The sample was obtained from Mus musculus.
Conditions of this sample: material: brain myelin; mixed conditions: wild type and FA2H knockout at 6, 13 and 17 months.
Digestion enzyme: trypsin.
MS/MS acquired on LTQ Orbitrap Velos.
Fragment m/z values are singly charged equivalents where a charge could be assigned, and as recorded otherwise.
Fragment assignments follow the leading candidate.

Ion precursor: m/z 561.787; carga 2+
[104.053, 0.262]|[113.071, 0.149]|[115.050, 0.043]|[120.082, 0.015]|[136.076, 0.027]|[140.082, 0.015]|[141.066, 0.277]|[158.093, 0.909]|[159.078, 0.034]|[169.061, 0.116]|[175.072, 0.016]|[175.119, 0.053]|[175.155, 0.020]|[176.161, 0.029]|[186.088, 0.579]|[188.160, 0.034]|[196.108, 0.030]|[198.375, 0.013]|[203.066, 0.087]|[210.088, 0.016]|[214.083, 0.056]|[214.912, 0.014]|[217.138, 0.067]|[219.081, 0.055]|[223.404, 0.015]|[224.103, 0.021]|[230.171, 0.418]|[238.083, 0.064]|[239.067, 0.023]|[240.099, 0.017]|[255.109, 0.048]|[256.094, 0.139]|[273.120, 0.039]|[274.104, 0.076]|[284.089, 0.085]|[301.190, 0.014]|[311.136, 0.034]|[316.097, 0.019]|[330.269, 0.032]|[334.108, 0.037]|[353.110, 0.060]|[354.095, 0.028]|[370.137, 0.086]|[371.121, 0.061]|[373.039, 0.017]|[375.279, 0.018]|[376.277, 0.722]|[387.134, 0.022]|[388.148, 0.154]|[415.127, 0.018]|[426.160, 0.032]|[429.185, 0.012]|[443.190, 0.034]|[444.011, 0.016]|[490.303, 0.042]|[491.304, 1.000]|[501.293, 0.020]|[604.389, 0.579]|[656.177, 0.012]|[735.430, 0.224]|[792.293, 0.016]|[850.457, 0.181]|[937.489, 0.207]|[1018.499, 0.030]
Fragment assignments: 376.277 [y1 +K(+229.16)]; 491.304 [y2 +D]; 604.389 [y3 +I]; 735.430 [y4 +M]; 850.457 [y5 +D]; 937.489 [y6 +S]; 186.088 [b2 +NA]; 273.120 [b3 +S]; 388.148 [b4 +D]; 169.061 [b2-17]; 255.109 [b3-18]; 256.094 [b3-17]; 370.137 [b4-18]; 371.121 [b4-17]; 158.093 [a2]; 141.066 [int. AS-18]; 159.078 [int. AS]; 175.072 [int. SD-28]; 203.066 [int. SD]; 274.104 [int. ASD]; 316.097 [int. SDM-18]; 334.108 [int. SDM]; 104.053 [imm(M)]; 230.171 [tag ion]
Best match: NASDMIDK(+229.16), probability 99%
Calculated monoisotopic mass: 1121.5590 Da
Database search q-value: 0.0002
Neutral mass: 1121.559 Da